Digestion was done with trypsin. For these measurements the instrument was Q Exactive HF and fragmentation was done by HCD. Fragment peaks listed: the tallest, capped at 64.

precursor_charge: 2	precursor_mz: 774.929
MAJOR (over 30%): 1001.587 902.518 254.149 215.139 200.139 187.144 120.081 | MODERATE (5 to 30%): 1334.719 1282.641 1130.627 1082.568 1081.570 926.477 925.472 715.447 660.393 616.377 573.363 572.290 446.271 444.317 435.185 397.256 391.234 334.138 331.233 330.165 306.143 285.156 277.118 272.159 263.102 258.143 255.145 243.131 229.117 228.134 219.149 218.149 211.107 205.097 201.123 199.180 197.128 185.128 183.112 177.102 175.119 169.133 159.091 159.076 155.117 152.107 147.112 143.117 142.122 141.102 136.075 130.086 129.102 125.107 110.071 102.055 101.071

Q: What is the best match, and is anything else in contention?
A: LTGFEVELSELLAK
Confidence: firm

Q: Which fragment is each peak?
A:
y1 147.112
y2 218.149
y3 331.233
y4 444.317
y5 573.363
y6 660.393
y8 902.518
y9 1001.587
y10 1130.627
y12 1334.719
b2 215.139
b3 272.159
y1-H2O 129.102
y1-NH3 130.086
y2-H2O 200.139
y2-NH3 201.123
b2-H2O 197.128
b3-H2O 254.149
a2 187.144
internal TG 159.076
internal GF-CO 177.102
internal LA 185.128
internal GF 205.097
internal EV-H2O 211.107
internal EV 229.117
internal EL 243.131
internal FE 277.118
internal TGF 306.143
internal ELS 330.165
internal GFE 334.138
internal TGFE 435.185
immonium E 102.055
immonium F 120.081

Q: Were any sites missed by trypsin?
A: None present.

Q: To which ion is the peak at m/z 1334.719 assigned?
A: The ion y12 accounts for m/z 1334.719: the last 12 residues (GFEVELSELLAK), charge 1+.

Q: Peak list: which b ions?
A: b2 and b3.